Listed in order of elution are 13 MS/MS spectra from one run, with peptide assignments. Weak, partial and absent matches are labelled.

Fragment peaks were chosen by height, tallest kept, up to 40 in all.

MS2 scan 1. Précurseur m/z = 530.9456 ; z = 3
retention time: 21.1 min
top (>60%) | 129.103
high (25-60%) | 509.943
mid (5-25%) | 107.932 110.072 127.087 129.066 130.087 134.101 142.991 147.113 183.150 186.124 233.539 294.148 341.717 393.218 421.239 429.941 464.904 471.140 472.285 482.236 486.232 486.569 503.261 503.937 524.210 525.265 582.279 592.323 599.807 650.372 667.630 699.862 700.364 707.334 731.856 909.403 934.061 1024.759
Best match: KGTGKPLAN(deam)DSQVM(ox)K
Assignment confidence: very likely, 85%
Also possible: KGTGKPLANDSQ(deam)VM(ox)K [long shot, 10%]
The peaks do not settle the modification site.
Modified residues: deamidation on N9 and oxidation on M14
Calculated monoisotopic mass: 1589.8083 Da
Mass error: +4.2 ppm
Explained intensity: 48%
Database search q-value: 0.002
Order not shown by the fragments: T3-K5, P6-L7, A8-Q12
Fragment annotation, taking the likeliest candidate: 129.103 [y1-H2O], 130.087 [y1-NH3], 147.113 [y1], 186.124 [b2], 294.148 [y2], 341.717 [b7++], 393.218 [y3], 472.285 [b5], 503.261 [y4-H2O], 525.265 [prec-NH3+++], 599.807 [b12++], 699.862 [y14-CH4SO++], 731.856 [y14++], 909.403 [y8]

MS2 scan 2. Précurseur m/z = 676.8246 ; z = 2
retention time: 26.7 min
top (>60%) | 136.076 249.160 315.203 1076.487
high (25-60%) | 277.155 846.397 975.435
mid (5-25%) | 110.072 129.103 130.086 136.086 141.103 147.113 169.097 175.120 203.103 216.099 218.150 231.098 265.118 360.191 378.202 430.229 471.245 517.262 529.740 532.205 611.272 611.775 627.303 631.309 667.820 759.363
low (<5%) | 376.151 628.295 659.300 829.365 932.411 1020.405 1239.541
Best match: LYTESQNSDPAK
Assignment confidence: near certain, 99%
Modified residues: none
Calculated monoisotopic mass: 1351.6256 Da
Mass error: +6.7 ppm
Explained intensity: 90%
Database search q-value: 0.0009
Cleavage: one end was not made by the enzyme
Order not shown by the fragments: none
Fragment annotation: 129.103 [y1-H2O], 130.086 [y1-NH3], 136.076 [imm(Y)], 141.103 [internal-PA-CO], 147.113 [y1], 169.097 [internal-PA], 203.103 [internal-TE-CO], 216.099 [internal-SQ], 218.150 [y2], 231.098 [internal-TE], 249.160 [a2], 265.118 [internal-YT], 277.155 [b2], 315.203 [y3], 360.191 [b3-H2O], 378.202 [b3], 430.229 [y4], 517.262 [y5], 529.740 [y10-H2O++], 611.272 [y11-H2O++], 611.775 [y11-H2O++ isotope], 631.309 [y6], 667.820 [prec-H2O++], 759.363 [y7], 829.365 [y8-NH3], 846.397 [y8], 975.435 [y9], 1076.487 [y10], 1239.541 [y11]

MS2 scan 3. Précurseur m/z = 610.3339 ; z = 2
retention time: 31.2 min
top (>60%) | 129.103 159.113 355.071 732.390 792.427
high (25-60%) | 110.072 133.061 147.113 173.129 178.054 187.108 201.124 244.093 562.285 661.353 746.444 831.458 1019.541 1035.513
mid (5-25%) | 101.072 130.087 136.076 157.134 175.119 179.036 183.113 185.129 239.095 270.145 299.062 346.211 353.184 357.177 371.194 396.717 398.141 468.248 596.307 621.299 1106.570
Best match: LSSTVAVTDAQK
Assignment confidence: near certain, 99%
Modified residues: none
Calculated monoisotopic mass: 1218.6456 Da
Mass error: +6.3 ppm
Explained intensity: 41%
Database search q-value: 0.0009
Cleavage: one end was not made by the enzyme
Order not shown by the fragments: S3-T4, T8-D9, A10-Q11
Fragment annotation: 101.072 [imm(Q)], 129.103 [y1-H2O], 130.087 [y1-NH3], 147.113 [y1], 173.129 [a2], 183.113 [b2-H2O], 201.124 [b2], 270.145 [b3-H2O], 346.211 [y3], 371.194 [b4-H2O], 562.285 [y5], 661.353 [y6], 732.390 [y7], 831.458 [y8], 1019.541 [y10], 1106.570 [y11]

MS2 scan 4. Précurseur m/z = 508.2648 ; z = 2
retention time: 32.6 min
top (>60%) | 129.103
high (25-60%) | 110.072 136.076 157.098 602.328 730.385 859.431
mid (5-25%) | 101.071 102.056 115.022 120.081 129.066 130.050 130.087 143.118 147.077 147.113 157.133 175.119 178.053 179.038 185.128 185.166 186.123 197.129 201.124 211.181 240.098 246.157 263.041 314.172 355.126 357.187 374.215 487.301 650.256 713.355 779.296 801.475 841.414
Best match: GVEQDIQAR
Assignment confidence: near certain, 99%
Modified residues: none
Calculated monoisotopic mass: 1014.5094 Da
Mass error: +5.5 ppm
Explained intensity: 57%
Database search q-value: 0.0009
Cleavage: one end was not made by the enzyme
Order not shown by the fragments: G1-V2
Fragment annotation: 101.071 [imm(Q)], 102.056 [imm(E)], 129.103 [a2], 157.098 [b2], 175.119 [y1], 246.157 [y2], 357.187 [y3-NH3], 374.215 [y3], 487.301 [y4], 602.328 [y5], 713.355 [y6-NH3], 730.385 [y6], 841.414 [b8], 859.431 [y7]

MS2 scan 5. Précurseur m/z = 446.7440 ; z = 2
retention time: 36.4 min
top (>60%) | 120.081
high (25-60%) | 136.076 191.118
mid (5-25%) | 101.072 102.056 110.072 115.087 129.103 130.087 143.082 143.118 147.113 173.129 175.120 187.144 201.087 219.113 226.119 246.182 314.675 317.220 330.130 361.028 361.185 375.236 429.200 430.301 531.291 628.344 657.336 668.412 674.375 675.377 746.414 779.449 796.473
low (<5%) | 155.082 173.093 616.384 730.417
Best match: FAAEEVVK
Assignment confidence: toss-up, 45%
Fragment annotation: 102.056 [imm(E)], 120.081 [imm(F)], 129.103 [y1-H2O], 130.087 [y1-NH3], 147.113 [y1], 191.118 [a2], 219.113 [b2], 246.182 [y2], 330.130 [internal-AEE], 429.200 [internal-AEEV], 657.336 [y6-NH3], 674.375 [y6]

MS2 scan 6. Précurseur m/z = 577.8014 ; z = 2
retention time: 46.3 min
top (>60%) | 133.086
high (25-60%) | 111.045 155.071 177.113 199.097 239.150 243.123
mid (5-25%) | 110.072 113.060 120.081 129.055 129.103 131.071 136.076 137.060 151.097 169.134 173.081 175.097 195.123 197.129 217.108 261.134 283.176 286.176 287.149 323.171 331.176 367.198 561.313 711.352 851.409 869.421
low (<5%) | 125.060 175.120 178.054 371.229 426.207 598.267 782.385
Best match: M(ox)AHIELASPVA
Assignment confidence: likely, 70%
Fragment annotation: 110.072 [imm(H)], 286.176 [y3], 426.207 [b8-H2O++], 598.267 [b5], 711.352 [b6], 782.385 [b7], 851.409 [b8-H2O], 869.421 [b8]

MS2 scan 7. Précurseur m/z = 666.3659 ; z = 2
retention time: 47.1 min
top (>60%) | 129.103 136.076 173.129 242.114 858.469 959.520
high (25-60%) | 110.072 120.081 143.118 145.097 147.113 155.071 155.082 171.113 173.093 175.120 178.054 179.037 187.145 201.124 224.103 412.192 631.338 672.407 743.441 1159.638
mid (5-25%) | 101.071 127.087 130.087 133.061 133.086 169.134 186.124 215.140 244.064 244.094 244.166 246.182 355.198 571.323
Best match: ATSLTDAAQQVVK
Assignment confidence: near certain, 99%
Modified residues: none
Calculated monoisotopic mass: 1330.7092 Da
Mass error: +6.0 ppm
Explained intensity: 44%
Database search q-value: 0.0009
Cleavage: one end was not made by the enzyme
Order not shown by the fragments: A1-T2, S3-L4, A8-V11
Fragment annotation: 101.071 [imm(Q)], 129.103 [y1-H2O], 130.087 [y1-NH3], 145.097 [a2], 147.113 [y1], 155.082 [b2-H2O], 173.093 [b2], 242.114 [b3-H2O], 246.182 [y2], 355.198 [b4-H2O], 571.323 [y11-H2O++], 672.407 [y6], 743.441 [y7], 858.469 [y8], 959.520 [y9], 1159.638 [y11]

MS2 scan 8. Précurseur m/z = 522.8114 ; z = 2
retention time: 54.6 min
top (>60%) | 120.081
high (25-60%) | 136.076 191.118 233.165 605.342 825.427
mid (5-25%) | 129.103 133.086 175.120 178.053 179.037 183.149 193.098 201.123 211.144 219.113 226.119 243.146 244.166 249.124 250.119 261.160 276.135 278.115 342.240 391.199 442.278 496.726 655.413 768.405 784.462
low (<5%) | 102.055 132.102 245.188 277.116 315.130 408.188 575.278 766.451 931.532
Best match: IFEANKPLL
Assignment confidence: very likely, 95%
Modified residues: none
Calculated monoisotopic mass: 1043.6015 Da
Mass error: +6.4 ppm
Explained intensity: 38%
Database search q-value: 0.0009
Cleavage: one end was not made by the enzyme
Order not shown by the fragments: A4-N5
Fragment annotation: 102.055 [imm(E)], 120.081 [imm(F)], 132.102 [y1], 233.165 [a2], 243.146 [b2-H2O], 245.188 [y2], 261.160 [b2], 315.130 [internal-EAN], 342.240 [y3], 575.278 [b5], 655.413 [y6], 766.451 [y7-H2O], 784.462 [y7], 931.532 [y8]

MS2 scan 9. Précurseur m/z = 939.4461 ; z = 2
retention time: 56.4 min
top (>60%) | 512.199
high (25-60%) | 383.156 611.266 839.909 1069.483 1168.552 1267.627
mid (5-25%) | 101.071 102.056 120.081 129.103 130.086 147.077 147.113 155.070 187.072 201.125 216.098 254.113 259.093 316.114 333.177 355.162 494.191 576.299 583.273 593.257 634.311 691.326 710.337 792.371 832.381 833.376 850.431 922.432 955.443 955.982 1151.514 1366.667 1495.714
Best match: VN(-nh3)GEEVVVNYTDKDGEK
Assignment confidence: likely, 70%
Fragment annotation: 102.056 [imm(E)], 129.103 [y1-H2O], 130.086 [y1-NH3], 147.113 [y1], 187.072 [internal-GE], 254.113 [b3], 259.093 [internal-EE], 316.114 [internal-GEE], 333.177 [y3], 355.162 [a4], 383.156 [b4], 494.191 [b5-H2O], 512.199 [b5], 576.299 [y5], 583.273 [a6], 593.257 [b6-H2O], 611.266 [b6], 634.311 [y11++], 691.326 [y6], 710.337 [b7], 792.371 [y7], 955.443 [y8], 1069.483 [y9], 1151.514 [y10-NH3], 1168.552 [y10], 1267.627 [y11], 1366.667 [y12], 1495.714 [y13]

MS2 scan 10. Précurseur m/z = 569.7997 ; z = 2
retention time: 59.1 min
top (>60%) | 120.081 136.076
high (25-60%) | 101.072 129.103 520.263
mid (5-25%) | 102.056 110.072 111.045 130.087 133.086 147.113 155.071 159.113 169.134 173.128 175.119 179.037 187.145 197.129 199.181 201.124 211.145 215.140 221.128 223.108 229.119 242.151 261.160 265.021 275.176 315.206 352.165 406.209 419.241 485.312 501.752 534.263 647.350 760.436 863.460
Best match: YSQILDFPR
Assignment confidence: near certain, 99%
Modified residues: none
Calculated monoisotopic mass: 1137.5819 Da
Mass error: +2.6 ppm
Explained intensity: 42%
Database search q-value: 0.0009
Cleavage: one end was not made by the enzyme
Order not shown by the fragments: Y1-Q3, F7-P8
Fragment annotation: 101.072 [imm(Q)], 120.081 [imm(F)], 136.076 [imm(Y)], 175.119 [y1], 223.108 [a2], 419.241 [y3], 534.263 [y4], 647.350 [y5], 760.436 [y6]

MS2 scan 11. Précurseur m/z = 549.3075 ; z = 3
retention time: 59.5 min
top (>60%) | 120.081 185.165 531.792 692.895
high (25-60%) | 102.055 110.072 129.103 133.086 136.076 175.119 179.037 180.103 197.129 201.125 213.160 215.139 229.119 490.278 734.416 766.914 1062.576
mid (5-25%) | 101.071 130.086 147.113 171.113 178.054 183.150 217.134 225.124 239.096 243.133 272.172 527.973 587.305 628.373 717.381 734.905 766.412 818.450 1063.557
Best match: LM(ox)EVIREELEVIR picked at isotope +1
Assignment confidence: likely, 70%
Fragment annotation: 102.055 [imm(E)], 175.119 [y1], 197.129 [b2-CH4SO], 628.373 [y10++], 692.895 [y11++], 734.416 [y12-CH4SO++], 766.412 [y12++], 766.914 [y12++ isotope]

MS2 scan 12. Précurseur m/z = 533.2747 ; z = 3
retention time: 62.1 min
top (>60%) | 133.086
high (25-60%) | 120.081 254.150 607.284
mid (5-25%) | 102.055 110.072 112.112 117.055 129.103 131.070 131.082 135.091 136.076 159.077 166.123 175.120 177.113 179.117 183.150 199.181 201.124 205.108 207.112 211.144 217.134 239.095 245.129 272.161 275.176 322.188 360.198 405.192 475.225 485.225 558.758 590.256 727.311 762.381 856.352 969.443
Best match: ASLIPFLEHDDANR
Assignment confidence: near certain, 99%
Modified residues: none
Calculated monoisotopic mass: 1596.7896 Da
Mass error: +7.9 ppm
Explained intensity: 54%
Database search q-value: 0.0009
Cleavage: one end was not made by the enzyme
Order not shown by the fragments: A1-S2, A12-N13
Fragment annotation: 102.055 [imm(E)], 110.072 [imm(H)], 120.081 [imm(F)], 131.082 [a2], 159.077 [b2], 175.120 [y1], 183.150 [internal-IP-CO], 201.124 [internal-SL], 211.144 [internal-IP], 217.134 [internal-PF-CO], 245.129 [internal-PF], 254.150 [b3-H2O], 272.161 [b3], 360.198 [y3], 475.225 [y4], 485.225 [y8++], 558.758 [y9++], 590.256 [y5], 607.284 [y10++], 727.311 [y6], 856.352 [y7], 969.443 [y8]

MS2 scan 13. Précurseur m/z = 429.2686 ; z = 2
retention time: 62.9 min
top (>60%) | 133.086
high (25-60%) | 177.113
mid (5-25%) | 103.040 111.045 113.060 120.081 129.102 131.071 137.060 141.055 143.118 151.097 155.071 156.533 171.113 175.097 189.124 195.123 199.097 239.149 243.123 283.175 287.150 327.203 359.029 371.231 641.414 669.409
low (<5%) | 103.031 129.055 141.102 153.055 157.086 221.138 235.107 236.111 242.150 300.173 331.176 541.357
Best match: KIWLAGLG
Assignment confidence: long shot, 35%
Fragment annotation: 171.113 [y2-H2O], 189.124 [y2], 541.357 [b4], 641.414 [a6], 669.409 [b6]

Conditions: The proteins underwent trypsin digestion. Note that the data were acquired on Q Exactive with HCD fragmentation.